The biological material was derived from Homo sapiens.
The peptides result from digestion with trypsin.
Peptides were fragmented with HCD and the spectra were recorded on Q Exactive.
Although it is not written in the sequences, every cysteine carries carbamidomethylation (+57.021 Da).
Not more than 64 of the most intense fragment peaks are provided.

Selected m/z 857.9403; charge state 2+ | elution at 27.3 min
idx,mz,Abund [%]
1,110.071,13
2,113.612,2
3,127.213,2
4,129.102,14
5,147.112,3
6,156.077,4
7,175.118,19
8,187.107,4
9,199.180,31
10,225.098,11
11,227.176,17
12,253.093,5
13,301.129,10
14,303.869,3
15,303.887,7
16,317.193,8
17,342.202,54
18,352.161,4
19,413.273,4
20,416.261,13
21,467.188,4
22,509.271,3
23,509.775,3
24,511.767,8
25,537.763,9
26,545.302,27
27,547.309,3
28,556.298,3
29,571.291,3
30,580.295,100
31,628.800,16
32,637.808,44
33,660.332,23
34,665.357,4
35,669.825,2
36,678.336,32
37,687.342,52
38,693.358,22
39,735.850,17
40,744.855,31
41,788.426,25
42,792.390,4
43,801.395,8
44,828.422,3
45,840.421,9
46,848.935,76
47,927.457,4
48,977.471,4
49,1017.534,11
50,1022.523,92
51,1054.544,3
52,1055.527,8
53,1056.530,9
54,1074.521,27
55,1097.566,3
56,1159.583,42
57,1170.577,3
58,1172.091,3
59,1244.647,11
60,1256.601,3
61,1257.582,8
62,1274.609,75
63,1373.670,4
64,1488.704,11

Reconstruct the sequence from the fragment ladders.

A precursor at m/z 857.9403 with charge 2+ means a neutral mass of 1713.866 Da.

y series (read from the C-terminus; start 19.018, water plus a proton):
y1 175.118: +156.100 = R
y3 317.193: +142.075 = perhaps A + A
y4 416.261: +99.068 = V
y5 545.302: +129.041 = E
y6 660.332: +115.030 = D
y7 788.426: +128.094 = K
y9 1022.523: +234.097 = maybe A + Y, or F + S, or H + P; order not shown
y10 1159.583: +137.060 = H
y11 1274.609: +115.026 = perhaps D
y12 1373.670: +99.061 = V
y13 1488.704: +115.034 = D
Gap between the last y ion and the whole peptide (MH+): 226.17 = perhaps L/I + L/I

b ladder (N-terminus first), start = proton (1.007):
b2 227.176: +226.169 = perhaps L/I + L/I
b3 342.202: +115.026 = D
b5 556.298: +214.096 = maybe D + V; order not shown
b6 693.358: +137.060 = H
b8 927.457: +234.099 = maybe A + Y, or F + S, or H + P; order not shown
b10 1170.577: +243.120 = maybe D + K, or G + W, or R + S; order not shown

Putting the steps together: [226.169 Da]DV[115.026 Da]H[234.099 Da]KDEV[142.075 Da]R. This is not a full sequence.

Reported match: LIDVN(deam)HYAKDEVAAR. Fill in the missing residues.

226.169 = LI (calculated 226.168)
115.026 = N(deam) (calculated 115.027)
234.099 = YA (calculated 234.100)
142.075 = AA (calculated 142.074)
The peptide's calculated mass is 1713.869 Da.

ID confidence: 0.99
Assigned peaks: y1 = 175.118; y3 = 317.193; y4 = 416.261; y5 = 545.302; y6 = 660.332; y7 = 788.426; y9 = 1022.523; y9^2+ = 511.767; y10 = 1159.583; y10^2+ = 580.295; y11 = 1274.609; y11^2+ = 637.808; y12 = 1373.670; y12^2+ = 687.342; y13 = 1488.704; y13^2+ = 744.855; y14^2+ = 801.395; b2 = 227.176; b3 = 342.202; b5 = 556.298; b6 = 693.358; b8 = 927.457; b10 = 1170.577; y10-H2O^2+ = 571.291; y11-H2O = 1256.601; y11-NH3 = 1257.582; y11-H2O^2+ = 628.800; y12-H2O^2+ = 678.336; y13-H2O^2+ = 735.850; y14-H2O^2+ = 792.390; a2 = 199.180; a6 = 665.357; p-H2O^2+ = 848.935; internal-N(deam)H-CO = 225.098; internal-N(deam)H = 253.093; internal-HY = 301.129; internal-VN(deam)H = 352.161; internal-DVN(deam)H = 467.188; immonium H = 110.071